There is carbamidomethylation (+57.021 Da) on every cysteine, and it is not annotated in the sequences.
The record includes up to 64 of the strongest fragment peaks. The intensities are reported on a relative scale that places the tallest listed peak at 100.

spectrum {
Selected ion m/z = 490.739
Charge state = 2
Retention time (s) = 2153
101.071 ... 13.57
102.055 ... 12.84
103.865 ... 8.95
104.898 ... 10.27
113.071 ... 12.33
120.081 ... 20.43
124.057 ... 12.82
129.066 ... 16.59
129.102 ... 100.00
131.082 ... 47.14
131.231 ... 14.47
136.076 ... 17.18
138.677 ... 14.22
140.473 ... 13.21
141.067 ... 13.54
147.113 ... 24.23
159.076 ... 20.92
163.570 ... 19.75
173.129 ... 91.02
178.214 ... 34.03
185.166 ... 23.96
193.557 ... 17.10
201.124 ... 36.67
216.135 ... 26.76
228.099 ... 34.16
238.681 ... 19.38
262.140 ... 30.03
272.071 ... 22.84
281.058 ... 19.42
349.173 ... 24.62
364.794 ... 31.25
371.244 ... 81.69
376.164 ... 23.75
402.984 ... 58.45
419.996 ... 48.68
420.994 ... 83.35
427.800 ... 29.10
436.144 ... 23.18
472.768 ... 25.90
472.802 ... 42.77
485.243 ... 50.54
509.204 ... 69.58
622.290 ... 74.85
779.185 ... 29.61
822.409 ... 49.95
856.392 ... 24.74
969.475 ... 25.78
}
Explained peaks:
262.14,y2
349.17,y3
509.20,y4
622.29,y5
822.41,y7
159.08,b2
141.07,b2-H2O
228.10,b3-H2O
131.08,a2
376.16,int(CSK)
First choice: GTSLLCSKD
Posterior probability: 99%
Modified residues: only the fixed ones
Elemental formula: C39H69N11O16S
Taxon: Plasmodium berghei

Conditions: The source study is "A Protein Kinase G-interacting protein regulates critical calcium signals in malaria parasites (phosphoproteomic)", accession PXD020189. Derived from Plasmodium berghei ANKA. The study examines how the cGMP-dependent protein kinase PKG controls calcium signals in malaria parasites through its partner protein ICM1. Phosphoproteomic analysis in Plasmodium berghei gametocytes maps a densely phosphorylated ICM1 region whose phosphorylation depends on PKG activity. Protease for the digest: trypsin. The data come from Orbitrap Fusion Lumos.